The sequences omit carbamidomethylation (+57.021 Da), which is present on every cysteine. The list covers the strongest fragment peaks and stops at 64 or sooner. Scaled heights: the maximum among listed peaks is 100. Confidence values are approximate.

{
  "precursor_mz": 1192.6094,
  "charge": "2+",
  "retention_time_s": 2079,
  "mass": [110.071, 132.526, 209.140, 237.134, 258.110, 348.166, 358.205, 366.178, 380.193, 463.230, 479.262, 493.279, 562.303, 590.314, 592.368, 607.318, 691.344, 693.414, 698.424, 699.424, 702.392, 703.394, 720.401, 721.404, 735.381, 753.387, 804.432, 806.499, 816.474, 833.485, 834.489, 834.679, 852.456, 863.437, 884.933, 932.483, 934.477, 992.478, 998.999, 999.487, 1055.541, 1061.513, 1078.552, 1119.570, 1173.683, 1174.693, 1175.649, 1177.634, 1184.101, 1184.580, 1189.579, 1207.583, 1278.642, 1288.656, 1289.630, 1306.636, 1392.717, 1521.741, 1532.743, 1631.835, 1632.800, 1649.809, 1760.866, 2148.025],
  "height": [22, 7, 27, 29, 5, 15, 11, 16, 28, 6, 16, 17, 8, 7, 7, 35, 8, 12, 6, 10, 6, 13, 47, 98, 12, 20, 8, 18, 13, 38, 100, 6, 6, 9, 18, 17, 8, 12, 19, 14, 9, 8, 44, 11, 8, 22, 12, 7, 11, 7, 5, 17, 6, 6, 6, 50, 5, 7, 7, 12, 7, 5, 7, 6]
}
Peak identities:
H immonium: 110.07
a2: 209.14
b2: 237.13
y2-NH3: 258.11
b3-H2O: 348.17
b3: 366.18
int PEVH: 463.23
b4: 479.26
b5: 607.32
int PEVHVE: 691.34
b6: 735.38
y6: 753.39
y7: 852.46
b7: 863.44
b15++: 884.93
b16++: 934.48
b8: 992.48
b17++: 999.00
b18++: 1055.54
b9-H2O: 1061.51
y9: 1078.55
b19++: 1119.57
y10: 1177.63
parent-NH3++: 1184.10
b10-H2O: 1189.58
b10: 1207.58
a11: 1278.64
y11-NH3: 1288.66
b11-NH3: 1289.63
b11: 1306.64
y12: 1392.72
y13: 1521.74
b13: 1532.74
y14-NH3: 1632.80
y14: 1649.81
y15-NH3: 1760.87
y18: 2148.03
Best candidate: HVELQQQESQVPEVHVELQQ (0.90)
Molecular formula: C102H162N30O36 | Calculated mass: 2383.1768 Da | Matched intensity: 48% | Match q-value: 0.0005 | Taxon: Bos taurus | Neutral mass: 2383.204 Da | Order not shown by the fragments: H1-V2, S9-Q10, P12-E13

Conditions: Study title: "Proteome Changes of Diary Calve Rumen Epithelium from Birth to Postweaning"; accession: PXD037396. Organism(s): Bos taurus. Recorded for this sample: strain: Holstein; material: rumen epithelium. The digest was prepared with trypsin. How were the spectra acquired? On Q Exactive HF, using HCD.